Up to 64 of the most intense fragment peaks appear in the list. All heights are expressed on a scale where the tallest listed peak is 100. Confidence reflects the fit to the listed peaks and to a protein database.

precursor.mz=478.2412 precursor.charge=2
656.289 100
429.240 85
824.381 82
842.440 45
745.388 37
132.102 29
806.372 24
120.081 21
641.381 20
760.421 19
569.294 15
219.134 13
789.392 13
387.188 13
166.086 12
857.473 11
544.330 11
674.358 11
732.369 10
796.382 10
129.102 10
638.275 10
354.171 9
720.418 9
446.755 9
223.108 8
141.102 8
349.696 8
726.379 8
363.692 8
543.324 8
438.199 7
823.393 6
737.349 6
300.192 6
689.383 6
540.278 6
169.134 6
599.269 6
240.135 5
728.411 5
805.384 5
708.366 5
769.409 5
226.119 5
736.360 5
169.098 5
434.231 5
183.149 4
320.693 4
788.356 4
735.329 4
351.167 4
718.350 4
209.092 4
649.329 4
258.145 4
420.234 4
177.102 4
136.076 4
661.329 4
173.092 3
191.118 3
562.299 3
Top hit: KEEPDGPAL [99%]
Theoretical neutral mass: 954.4658 Da; Precursor mass error: +2.1 ppm; Cleavages seen: 5 of 8; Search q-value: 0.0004; Measured neutral mass: 954.468 Da
Peaks accounted for:
- 132.10: y_1
- 300.19: y_3
- 569.29: y_6
- 258.15: b_2
- 387.19: b_3
- 599.27: b_5
- 656.29: b_6
- 824.38: b_8
- 240.14: b_2-18
- 638.28: b_6-18
- 735.33: b_7-18
- 806.37: b_8-18
- 796.38: a_8
- 226.12: internal-GPA
- 438.20: internal-PDGPA
Probable co-eluting peptide: KAFSQSSSL, 2+, precursor 477.75. Ions: y_2 219.13, b_5 562.30, b_6 649.33, b_7 736.36, b_8 823.39

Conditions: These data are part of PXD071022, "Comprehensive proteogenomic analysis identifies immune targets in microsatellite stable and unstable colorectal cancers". organism=Homo sapiens. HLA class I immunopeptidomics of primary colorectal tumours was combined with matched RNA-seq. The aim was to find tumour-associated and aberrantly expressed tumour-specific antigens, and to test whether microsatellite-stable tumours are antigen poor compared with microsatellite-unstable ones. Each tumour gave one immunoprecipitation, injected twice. Recorded for this sample: material: primary tumor tissue (colon); clinical group: colorectal adenocarcinoma; extract: HLA class I peptides (W6/32 immunoprecipitation). The samples were not digested with a protease. Acquired on Orbitrap Ascend.